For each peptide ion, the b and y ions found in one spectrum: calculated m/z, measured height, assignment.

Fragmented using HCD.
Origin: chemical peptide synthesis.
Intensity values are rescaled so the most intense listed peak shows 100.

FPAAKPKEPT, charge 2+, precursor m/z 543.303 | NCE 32
120.066 6 y_1
217.118 76 y_2
245.128 18 b_2
316.166 10 b_3
346.161 3 y_3
370.726 1 b_7 2+
387.203 10 b_4
421.243 7 y_8 2+
435.248 3 b_8 2+
469.769 100 y_9 2+
474.256 1 y_4
483.774 5 b_9 2+
515.298 13 b_5
571.309 35 y_5
612.350 1 b_6
699.404 12 y_6
740.445 4 b_7
770.441 17 y_7
841.478 40 y_8
869.488 21 b_8
938.531 11 y_9

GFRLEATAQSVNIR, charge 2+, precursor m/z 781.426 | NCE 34
175.119 100 y_1
205.097 26 b_2
288.203 14 y_2
361.198 47 b_3
402.246 11 y_3
474.282 7 b_4
487.756 13 b_9 2+
501.314 12 y_4
531.272 9 b_10 2+
588.346 16 y_5
603.325 35 b_5
674.362 9 b_6
679.381 11 y_12 2+
694.370 6 b_13 2+
716.405 17 y_6
775.410 12 b_7
787.442 37 y_7
846.447 18 b_8
888.490 51 y_8
959.527 88 y_9
974.505 28 b_9
1061.537 25 b_10
1088.569 57 y_10
1160.606 14 b_11
1201.654 70 y_11
1274.649 29 b_12
1387.733 10 b_13

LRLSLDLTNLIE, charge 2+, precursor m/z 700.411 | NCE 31
148.060 13 y_1
261.145 35 y_2
270.192 2 b_2
349.713 4 b_6 2+
374.229 2 y_3
383.277 7 b_3
406.255 8 b_7 2+
456.779 17 b_8 2+
513.801 15 b_9 2+
570.343 48 b_10 2+
583.393 8 b_5
698.420 32 b_6
811.504 24 b_7
912.551 20 b_8
1026.594 100 b_9
1139.678 83 b_10
1252.762 5 b_11
1286.731 3 y_11

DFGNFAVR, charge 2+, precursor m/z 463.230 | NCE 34
175.119 25 y_1
263.103 16 b_2
274.187 9 y_2
320.124 6 b_3
345.224 21 y_3
492.293 26 y_4
606.336 17 y_5
663.357 100 y_6
810.426 4 y_7

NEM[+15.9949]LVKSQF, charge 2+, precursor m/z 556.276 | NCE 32
166.086 100 y_1
244.093 36 b_2
294.145 5 y_2
381.177 7 y_3
391.128 52 b_3
409.707 5 b_7 2+
504.212 22 b_4
509.272 62 y_4
603.281 8 b_5
608.340 47 y_5
721.424 36 y_6
731.376 8 b_6
818.408 8 b_7
868.460 33 y_7